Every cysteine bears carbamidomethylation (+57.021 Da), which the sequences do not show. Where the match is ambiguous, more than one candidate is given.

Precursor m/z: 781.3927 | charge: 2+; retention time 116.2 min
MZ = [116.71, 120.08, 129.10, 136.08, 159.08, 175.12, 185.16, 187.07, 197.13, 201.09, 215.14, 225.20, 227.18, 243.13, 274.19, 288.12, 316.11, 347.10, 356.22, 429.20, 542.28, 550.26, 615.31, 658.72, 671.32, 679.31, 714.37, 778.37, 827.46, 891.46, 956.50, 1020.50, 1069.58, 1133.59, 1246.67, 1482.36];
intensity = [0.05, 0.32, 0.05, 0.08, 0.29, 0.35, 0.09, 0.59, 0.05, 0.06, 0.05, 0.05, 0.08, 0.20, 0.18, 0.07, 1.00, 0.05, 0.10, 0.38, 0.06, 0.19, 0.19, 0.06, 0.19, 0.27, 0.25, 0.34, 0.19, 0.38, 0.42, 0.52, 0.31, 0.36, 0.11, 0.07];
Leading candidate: DAELLELVEM[Oxidation]EVR [high]
Mods: oxidation on M10; Molecular formula: C66H112N16O25S; Explained intensity: 89%; Source protein: Multifunctional fusion protein (rpoC, A0A2B4S092)
Ion assignments:
ion	m/z
y1	175.12
y2	274.19
y4	550.26
y5	679.31
y6	778.37
y7	891.46
y8	1020.50
y9	1133.59
y10	1246.67
b2	187.07
b3	316.11
b4	429.20
b5	542.28
b6	671.32
y5-CH4SO	615.31
y6-CH4SO	714.37
y7-CH4SO	827.46
y8-CH4SO	956.50
y9-CH4SO	1069.58
a2	159.08
a3	288.12
int AE	201.09
int EL-CO	215.14
int LL	227.18
int EL	243.13
int ELL	356.22

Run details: The digest was prepared with trypsin. Source instrument: Q Exactive HF.